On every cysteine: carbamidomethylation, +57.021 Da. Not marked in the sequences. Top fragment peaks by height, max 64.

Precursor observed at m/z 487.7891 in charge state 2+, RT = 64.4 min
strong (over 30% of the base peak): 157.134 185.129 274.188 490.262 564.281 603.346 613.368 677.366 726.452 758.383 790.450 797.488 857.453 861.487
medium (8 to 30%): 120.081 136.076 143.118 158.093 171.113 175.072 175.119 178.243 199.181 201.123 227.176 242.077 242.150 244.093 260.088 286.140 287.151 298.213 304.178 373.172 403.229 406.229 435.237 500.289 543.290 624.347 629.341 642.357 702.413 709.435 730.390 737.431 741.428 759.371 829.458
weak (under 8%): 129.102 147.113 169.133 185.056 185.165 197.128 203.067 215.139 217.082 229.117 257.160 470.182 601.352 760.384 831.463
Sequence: IALLEM[+15.9949]IR (0.50); else LALLEM[+15.9949]IR (0.50)
Observed mass: 973.564 Da
Peak annotations (top candidate):
- y1, 175.119
- y3, 435.237
- y4, 564.281
- y5, 677.366
- y6, 790.450
- y7, 861.487
- b2, 185.129
- b3, 298.213
- y1-NH3, 158.093
- y5-CH4SO, 613.368
- y6-CH4SO, 726.452
- y7-CH4SO, 797.488
- a2, 157.134
Another precursor seems to contribute: FRPVEEVISEVR [z=3] - y2 274.188, b2 304.178, y3 403.229, y4 490.262, y5 603.346, b5 629.341, y6 702.413, b6 758.383, y7 831.463, b7 857.453

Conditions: The sample analysed here came from Moorella thermoacetica ATCC 39073. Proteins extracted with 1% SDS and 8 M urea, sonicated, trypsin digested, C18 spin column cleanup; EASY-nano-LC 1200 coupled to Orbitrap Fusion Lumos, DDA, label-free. The sample: strain: ATCC 39073. Enzymatic digestion was performed using trypsin. Instrument used: Orbitrap Fusion Lumos. Fragmentation used: HCD.